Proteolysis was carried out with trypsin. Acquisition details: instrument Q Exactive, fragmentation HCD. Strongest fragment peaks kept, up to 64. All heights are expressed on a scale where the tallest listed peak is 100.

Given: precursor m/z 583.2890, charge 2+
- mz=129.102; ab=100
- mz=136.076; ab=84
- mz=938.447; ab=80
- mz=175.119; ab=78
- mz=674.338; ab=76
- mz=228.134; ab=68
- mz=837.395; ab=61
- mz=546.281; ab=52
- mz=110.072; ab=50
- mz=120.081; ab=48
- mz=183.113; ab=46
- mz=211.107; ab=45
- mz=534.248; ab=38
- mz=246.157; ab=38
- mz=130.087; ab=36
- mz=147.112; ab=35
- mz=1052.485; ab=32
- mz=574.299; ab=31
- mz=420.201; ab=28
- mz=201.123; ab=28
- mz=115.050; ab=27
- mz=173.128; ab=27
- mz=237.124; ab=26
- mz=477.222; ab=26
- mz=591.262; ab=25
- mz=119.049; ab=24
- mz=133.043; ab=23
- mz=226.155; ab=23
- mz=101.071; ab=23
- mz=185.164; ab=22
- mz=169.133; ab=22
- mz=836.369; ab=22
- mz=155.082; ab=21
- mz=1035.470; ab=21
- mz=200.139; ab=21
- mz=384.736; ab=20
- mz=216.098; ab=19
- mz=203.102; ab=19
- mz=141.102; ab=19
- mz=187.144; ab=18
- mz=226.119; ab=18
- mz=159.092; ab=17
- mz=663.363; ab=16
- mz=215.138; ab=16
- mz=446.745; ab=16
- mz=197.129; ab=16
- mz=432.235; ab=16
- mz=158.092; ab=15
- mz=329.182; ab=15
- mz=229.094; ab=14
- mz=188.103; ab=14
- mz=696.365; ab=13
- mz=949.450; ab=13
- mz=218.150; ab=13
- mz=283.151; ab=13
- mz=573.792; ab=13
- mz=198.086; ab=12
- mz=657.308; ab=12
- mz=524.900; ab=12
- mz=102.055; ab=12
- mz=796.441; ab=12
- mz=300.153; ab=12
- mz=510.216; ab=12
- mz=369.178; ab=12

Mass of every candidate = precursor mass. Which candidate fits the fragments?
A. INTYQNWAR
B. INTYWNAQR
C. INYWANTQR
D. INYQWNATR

Choose A, INTYQNWAR.

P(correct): 99%
Fragment matches: imm. Q (101.071) | imm. Y (136.076) | y1-NH3 (158.092) | imm. W (159.092) | y1 (175.119) | a2 (200.139) | b2-NH3 (211.107) | b2 (228.134) | y2 (246.157) | b3 (329.182) | y3 (432.235) | y4 (546.281) | y5-NH3 (657.308) | y5 (674.338) | y6 (837.395) | y7 (938.447) | y8-NH3 (1035.470) | y8 (1052.485)